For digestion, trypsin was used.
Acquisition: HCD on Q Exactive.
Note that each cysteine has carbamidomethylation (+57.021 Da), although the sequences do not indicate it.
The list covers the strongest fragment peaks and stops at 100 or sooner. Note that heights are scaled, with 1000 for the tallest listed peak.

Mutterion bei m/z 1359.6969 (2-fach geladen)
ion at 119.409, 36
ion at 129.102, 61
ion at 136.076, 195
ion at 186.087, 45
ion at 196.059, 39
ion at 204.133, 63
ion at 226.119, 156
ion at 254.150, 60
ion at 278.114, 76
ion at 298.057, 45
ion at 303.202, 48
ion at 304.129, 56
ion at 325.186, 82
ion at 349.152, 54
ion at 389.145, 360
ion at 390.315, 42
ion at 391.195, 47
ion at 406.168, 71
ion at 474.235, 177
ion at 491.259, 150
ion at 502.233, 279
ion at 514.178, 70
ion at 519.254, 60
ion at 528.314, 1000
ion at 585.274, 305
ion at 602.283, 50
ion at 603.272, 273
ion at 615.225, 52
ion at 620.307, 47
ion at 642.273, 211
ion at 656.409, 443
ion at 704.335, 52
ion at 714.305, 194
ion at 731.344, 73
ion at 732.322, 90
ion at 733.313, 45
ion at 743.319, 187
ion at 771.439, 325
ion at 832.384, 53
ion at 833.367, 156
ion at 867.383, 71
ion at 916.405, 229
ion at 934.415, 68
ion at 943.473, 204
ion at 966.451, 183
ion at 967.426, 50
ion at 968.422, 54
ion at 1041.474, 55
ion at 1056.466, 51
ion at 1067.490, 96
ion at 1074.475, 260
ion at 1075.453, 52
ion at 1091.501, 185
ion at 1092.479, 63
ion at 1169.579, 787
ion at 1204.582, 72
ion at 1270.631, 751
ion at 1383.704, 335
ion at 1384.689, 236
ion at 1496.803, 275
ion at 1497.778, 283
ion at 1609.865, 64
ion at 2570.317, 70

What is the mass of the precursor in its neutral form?
With 1.00728 as the proton mass, (m/z − 1.00728) × 2 = 2717.379 Da.

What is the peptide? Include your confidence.
QGYGLTETTSAILITPEGDDKPGAVGK
Confidence: 99%
Runners-up: n/a

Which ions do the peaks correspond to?
528.314 is y6 | 1169.579 is y12 | 1270.631 is y13 | 656.409 is y7 | 389.145 is b4-NH3 | 1383.704 is y14 | 771.439 is y8 | 502.233 is b5-NH3 | 1496.803 is y15 | 603.272 is b6-NH3 | 642.273 is PEGDDK internal | 943.473 is y10 | 136.076 is immonium Y | 1091.501 is b11-H2O | 226.119 is PGA internal | 833.367 is b8-NH3 | 491.259 is a5 | 732.322 is b7-NH3 | 325.186 is PGAV internal | 278.114 is GYG internal | 731.344 is b7-H2O | 1204.582 is b12-H2O | 406.168 is b4 | 514.178 is PEGDD internal | 934.415 is b9-NH3 | 1609.865 is y16 | 204.133 is y2 | 1092.479 is b11-NH3 | 129.102 is y1-H2O | 519.254 is b5 | 349.152 is b3 | 832.384 is b8-H2O | 602.283 is b6-H2O | 303.202 is y3 | 620.307 is b6 | 391.195 is GYGL internal | 186.087 is b2

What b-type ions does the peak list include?
b2, b3, b4, b5 and b6.

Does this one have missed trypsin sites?
No missed sites.